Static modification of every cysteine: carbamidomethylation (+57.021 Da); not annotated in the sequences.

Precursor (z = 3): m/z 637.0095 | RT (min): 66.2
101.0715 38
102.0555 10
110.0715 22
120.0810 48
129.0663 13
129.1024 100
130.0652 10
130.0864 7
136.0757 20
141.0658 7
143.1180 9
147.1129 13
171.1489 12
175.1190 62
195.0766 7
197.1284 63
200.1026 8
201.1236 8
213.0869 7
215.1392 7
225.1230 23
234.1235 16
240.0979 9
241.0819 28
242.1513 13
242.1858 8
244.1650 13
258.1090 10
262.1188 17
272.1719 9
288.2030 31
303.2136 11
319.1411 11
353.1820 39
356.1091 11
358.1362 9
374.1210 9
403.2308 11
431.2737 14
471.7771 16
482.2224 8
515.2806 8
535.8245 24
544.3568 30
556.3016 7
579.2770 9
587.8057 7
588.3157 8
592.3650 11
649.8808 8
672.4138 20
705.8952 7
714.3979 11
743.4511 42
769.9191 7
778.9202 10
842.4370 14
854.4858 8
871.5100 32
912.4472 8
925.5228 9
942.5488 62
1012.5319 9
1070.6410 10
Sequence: [Gln->pyro-Glu]-QLQEEDLKAQAQLQKR - 99%
Modifications: cyclisation to pyroglutamate on the N-terminus | Chemical formula: C81H137N25O28 | Calculated monoisotopic mass: 1908.0065 Da | Matched intensity: 56% | Protein: Coiled-coil domain-containing protein 50 (CCDC50, Q8IVM0) | Precursor neutral mass: 1908.007 Da
Fragment assignments: 197.1284 -> a2+, 942.5488 -> y8+, 175.1190 -> y1+, 743.4511 -> y6+, 353.1820 -> b3+, 101.0715 -> Q immonium, 871.5100 -> y7+, 544.3568 -> y4+, 535.8245 -> y9++, 225.1230 -> b2+, 672.4138 -> y5+, 471.7771 -> y8++, 431.2737 -> y3+, 242.1513 -> LQ internal, 356.1091 -> EED-H2O internal, 714.3979 -> y12++, 592.3650 -> y10++, 303.2136 -> y2+, 1070.6410 -> y9+, 778.9202 -> y13++, 258.1090 -> QE internal, 102.0555 -> E immonium, 925.5228 -> y8-NH3+, 240.0979 -> QE-H2O internal, 374.1210 -> EED internal, 200.1026 -> AQ internal, 854.4858 -> y7-NH3+, 482.2224 -> b4+, 242.1858 -> LK internal, 649.8808 -> y11++, 705.8952 -> y12-NH3++, 769.9191 -> y13-H2O++

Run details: This one is from Homo sapiens. Sample details: material: fibroblast cells; treatment: interleukin 1-beta; extract: nuclear protein fraction; method: data-dependent LC-MS/MS, Q Exactive, label-free. The digesting enzyme was trypsin. Fragmentation | HCD.